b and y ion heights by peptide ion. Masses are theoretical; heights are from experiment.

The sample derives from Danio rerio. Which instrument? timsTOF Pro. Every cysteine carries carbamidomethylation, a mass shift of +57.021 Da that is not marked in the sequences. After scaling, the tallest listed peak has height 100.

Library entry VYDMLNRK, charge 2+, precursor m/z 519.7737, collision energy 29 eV
(263.139, 10) b2|(303.214, 5) y2|(378.166, 22) b3|(417.257, 49) y3|(509.206, 19) b4
(530.341, 40) y4|(661.381, 45) y5|(776.408, 100) y6|(939.472, 18) y7

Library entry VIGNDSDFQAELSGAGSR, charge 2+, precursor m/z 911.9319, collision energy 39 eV
(213.160, 23) b2|(262.151, 29) y2|(270.181, 37) b3|(319.172, 34) y3|(384.224, 50) b4
(390.210, 14) y4|(447.231, 79) y5|(499.251, 82) b5|(534.263, 100) y6|(586.283, 6) b6
(647.347, 51) y7|(701.310, 13) b7|(776.390, 63) y8|(847.427, 77) y9|(848.378, 11) b8
(975.485, 31) y10|(976.437, 36) b9|(1047.474, 22) b10|(1122.554, 5) y11|(1176.517, 16) b11
(1237.581, 24) y12|(1289.601, 25) b12|(1324.613, 22) y13|(1376.633, 13) b13|(1439.640, 26) y14
(1610.704, 16) y16

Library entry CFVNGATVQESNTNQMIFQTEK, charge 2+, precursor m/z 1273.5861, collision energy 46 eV
(276.155, 49) y2|(308.106, 58) b2|(377.203, 49) y3|(407.175, 100) b3|(505.262, 31) y4
(521.218, 26) b4|(578.239, 48) b5|(649.276, 62) b6|(652.330, 30) y5|(750.324, 33) b7
(849.392, 34) b8|(896.455, 10) y7|(977.451, 45) b9|(1024.513, 13) y8|(1138.556, 31) y9
(1239.604, 10) y10

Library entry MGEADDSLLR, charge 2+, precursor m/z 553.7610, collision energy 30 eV
(288.203, 32) y2|(318.112, 74) b3|(389.149, 56) b4|(401.287, 55) y3|(488.319, 73) y4
(504.176, 21) b5|(603.346, 86) y5|(619.203, 6) b6|(706.235, 6) b7|(718.373, 81) y6
(789.410, 82) y7|(819.319, 5) b8|(918.453, 83) y8|(975.474, 100) y9

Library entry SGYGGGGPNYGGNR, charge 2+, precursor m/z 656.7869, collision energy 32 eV
(346.183, 100) y3|(365.146, 62) b4|(403.205, 35) y4|(422.167, 45) b5|(479.188, 33) b6
(536.210, 27) b7|(566.268, 31) y5|(680.311, 9) y6|(747.306, 11) b9|(777.364, 69) y7
(834.385, 23) y8|(891.407, 9) y9|(948.428, 48) y10|(1005.450, 38) y11

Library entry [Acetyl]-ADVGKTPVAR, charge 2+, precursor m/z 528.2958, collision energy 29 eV
(229.082, 8) b2|(328.150, 15) b3|(345.224, 4) y3|(385.172, 11) b4|(442.277, 100) y4
(513.267, 4) b5|(543.325, 55) y5|(614.314, 15) b6|(671.420, 21) y6|(711.367, 11) b7
(728.441, 83) y7|(810.436, 12) b8|(827.510, 8) y8|(942.537, 4) y9

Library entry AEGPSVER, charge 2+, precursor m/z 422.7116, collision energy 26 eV
(258.108, 14) b3|(304.162, 57) y2|(403.230, 14) y3|(442.193, 7) b5|(490.262, 100) y4
(541.262, 12) b6|(587.315, 7) y5|(644.336, 30) y6|(773.379, 37) y7

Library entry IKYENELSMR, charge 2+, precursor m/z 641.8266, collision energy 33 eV
(242.186, 25) b2|(393.191, 29) y3|(405.250, 24) b3|(506.276, 48) y4|(534.292, 98) b4
(635.318, 38) y5|(648.335, 33) b5|(749.361, 56) y6|(777.378, 11) b6|(878.404, 33) y7
(890.462, 12) b7|(1041.467, 100) y8

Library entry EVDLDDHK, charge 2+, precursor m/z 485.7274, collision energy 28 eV
(284.172, 55) y2|(344.145, 35) b3|(399.199, 16) y3|(514.226, 100) y4|(627.310, 44) y5
(742.337, 91) y6|(841.405, 24) y7

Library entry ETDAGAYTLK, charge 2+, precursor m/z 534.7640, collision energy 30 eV
(260.197, 70) y2|(346.124, 48) b3|(361.245, 100) y3|(524.308, 52) y4|(595.345, 44) y5
(652.366, 59) y6|(723.404, 31) y7|(838.430, 66) y8|(922.415, 40) b9|(939.478, 51) y9